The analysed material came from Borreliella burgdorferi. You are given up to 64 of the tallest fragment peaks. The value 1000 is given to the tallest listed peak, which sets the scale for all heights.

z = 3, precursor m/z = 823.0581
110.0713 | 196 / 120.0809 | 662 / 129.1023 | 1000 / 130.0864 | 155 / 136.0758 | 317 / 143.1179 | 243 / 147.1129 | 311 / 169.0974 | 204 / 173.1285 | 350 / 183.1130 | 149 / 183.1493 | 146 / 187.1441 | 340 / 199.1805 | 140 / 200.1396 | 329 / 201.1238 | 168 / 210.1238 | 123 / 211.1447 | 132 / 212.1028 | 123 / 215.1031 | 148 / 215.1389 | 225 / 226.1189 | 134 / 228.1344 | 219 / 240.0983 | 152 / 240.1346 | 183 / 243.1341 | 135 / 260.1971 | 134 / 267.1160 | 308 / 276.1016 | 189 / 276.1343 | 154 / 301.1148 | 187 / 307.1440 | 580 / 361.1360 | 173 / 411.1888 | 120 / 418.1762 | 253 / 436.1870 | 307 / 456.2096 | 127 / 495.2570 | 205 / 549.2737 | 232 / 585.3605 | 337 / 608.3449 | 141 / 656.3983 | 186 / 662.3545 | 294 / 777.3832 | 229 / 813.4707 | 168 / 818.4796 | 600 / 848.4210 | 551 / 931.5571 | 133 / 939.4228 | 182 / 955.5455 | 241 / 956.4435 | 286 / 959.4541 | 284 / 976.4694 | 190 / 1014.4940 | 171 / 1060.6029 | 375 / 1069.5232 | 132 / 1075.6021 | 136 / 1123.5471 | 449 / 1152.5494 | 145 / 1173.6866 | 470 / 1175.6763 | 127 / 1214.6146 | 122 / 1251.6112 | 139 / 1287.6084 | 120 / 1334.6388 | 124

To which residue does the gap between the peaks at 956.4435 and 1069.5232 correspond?
The spacing comes out at 113.0797. That corresponds to leucine or isoleucine (L/I), residue mass 113.0841.

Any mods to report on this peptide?
Affirmative: oxidation on M12 and carbamidomethylation on C21.

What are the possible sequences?
VDGGASQNNLLM(+15.99)QFQADLLEC(+57.02)K, very high

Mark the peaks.
  147.1129 y(1) +K
  307.1440 y(2) +C(+57.02)
  436.1870 y(3) +E
  549.2737 y(4) +L
  662.3545 y(5) +L
  777.3832 y(6) +D
  848.4210 y(7) +A
  976.4694 y(8) +Q
  1123.5471 y(9) +F
  1251.6112 y(10) +Q
  215.1031 b(2) +VD
  956.4435 b(10)
  1069.5232 b(11) +L
  129.1023 y(1)-H2O
  130.0864 y(1)-NH3
  418.1762 y(3)-H2O
  959.4541 y(8)-NH3
  1334.6388 y(11)-CH4SO
  939.4228 b(10)-NH3
  301.1148 internal DGGA
  120.0809 imm F